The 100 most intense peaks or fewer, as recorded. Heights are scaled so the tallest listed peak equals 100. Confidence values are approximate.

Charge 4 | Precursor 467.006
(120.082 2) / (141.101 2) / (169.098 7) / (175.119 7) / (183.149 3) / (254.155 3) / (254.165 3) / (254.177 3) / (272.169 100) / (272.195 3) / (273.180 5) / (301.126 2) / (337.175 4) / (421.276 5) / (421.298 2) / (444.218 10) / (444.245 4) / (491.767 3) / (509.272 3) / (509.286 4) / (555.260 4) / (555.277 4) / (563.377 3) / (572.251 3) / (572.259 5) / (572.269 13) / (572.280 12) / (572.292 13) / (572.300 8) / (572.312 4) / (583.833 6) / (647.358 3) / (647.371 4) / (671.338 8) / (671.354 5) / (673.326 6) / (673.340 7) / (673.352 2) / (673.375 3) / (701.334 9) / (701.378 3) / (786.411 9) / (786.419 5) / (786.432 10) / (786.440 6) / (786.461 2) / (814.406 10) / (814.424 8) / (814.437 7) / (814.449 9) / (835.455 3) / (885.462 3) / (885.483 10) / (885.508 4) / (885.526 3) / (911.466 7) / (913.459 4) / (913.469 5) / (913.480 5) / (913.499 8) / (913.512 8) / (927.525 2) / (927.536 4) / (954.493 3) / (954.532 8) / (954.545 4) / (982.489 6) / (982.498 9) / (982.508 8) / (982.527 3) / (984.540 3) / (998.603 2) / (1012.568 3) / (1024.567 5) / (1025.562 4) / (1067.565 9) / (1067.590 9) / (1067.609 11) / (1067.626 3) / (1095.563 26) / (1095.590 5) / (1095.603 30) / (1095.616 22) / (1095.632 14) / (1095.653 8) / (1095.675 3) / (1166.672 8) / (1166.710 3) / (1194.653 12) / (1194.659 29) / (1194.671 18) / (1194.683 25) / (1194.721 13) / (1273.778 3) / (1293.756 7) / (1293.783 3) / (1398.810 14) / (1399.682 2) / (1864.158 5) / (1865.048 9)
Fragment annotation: 120.082 is F immonium, 141.101 is a2, 169.098 is b2, 175.119 is y1, 254.165 is y2-H2O, 254.177 is a3, 272.169 is y2, 444.218 is y4, 491.767 is b9^2+, 555.260 is y5-NH3, 572.280 is y5, 647.371 is b12^2+, 671.354 is y6, 701.334 is int PQDRGF, 835.455 is b8, 982.508 is b9, 1012.568 is y9-H2O, 1067.609 is a10, 1095.590 is b10, 1166.672 is a11, 1194.659 is b11, 1293.756 is b12
Peptide candidates:
- APLPQDRGFLVVQGDPR (confidence 99%)
Mods: none
Elemental formula: C83H133N25O24
Calculated mass: 1863.9955 Da
Intensity explained: 31%
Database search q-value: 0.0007
Species: Homo sapiens
Residues the ladder does not order: A1-P2, L3-G8, G14-D15

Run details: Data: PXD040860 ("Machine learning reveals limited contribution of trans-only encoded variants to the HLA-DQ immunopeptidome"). The biological source of the sample is Homo sapiens. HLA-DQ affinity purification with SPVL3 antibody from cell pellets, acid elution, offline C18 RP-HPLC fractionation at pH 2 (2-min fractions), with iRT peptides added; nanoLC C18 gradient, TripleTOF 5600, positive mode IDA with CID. Recorded for this sample: run type: fraction series; strain: IHW09075; material: HLA-homozygous B lymphoblastoid cells; medium: RPMI with 15% fetal bovine serum and sodium pyruvate; extract: HLA-DQ-bound peptides (SPVL3 antibody affinity eluate); fraction: RP-HPLC fraction 21. Peptides analyzed as is, no protease digest. Instrument: TripleTOF 5600.